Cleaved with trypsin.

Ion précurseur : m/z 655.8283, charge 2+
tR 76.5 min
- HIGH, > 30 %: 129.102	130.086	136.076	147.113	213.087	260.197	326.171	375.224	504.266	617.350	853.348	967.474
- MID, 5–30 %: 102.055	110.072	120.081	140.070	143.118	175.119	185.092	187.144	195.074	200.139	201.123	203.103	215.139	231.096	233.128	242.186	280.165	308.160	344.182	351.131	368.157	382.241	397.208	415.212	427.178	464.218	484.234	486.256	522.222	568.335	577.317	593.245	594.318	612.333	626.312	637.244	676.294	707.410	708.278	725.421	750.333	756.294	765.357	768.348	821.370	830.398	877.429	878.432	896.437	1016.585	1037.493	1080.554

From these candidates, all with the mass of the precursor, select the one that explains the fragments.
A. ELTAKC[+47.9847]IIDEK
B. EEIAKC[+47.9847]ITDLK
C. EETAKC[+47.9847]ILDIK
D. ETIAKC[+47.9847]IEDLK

It's D: ETIAKC[+47.9847]IEDLK.

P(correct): 0.90
Peak identities:
375.224	y3
504.266	y4
260.197	y2
129.102	y1-H2O
147.113	y1
967.474	y8
130.086	y1-NH3
213.087	b2-H2O
326.171	b3-H2O
617.350	y5
896.437	y7
231.096	b2
187.144	int TI-CO
200.139	int AK
486.256	y4-H2O
203.103	a2
750.333	y6-H2O
768.348	y6
878.432	y7-H2O
351.131	int AKC[+47.9847]
676.294	b6-H2O
344.182	b3
464.218	int IAKC[+47.9847]
215.139	int TI
242.186	y2-H2O
102.055	a1
397.208	b4-H2O
1080.554	y9
522.222	int KC[+47.9847]IE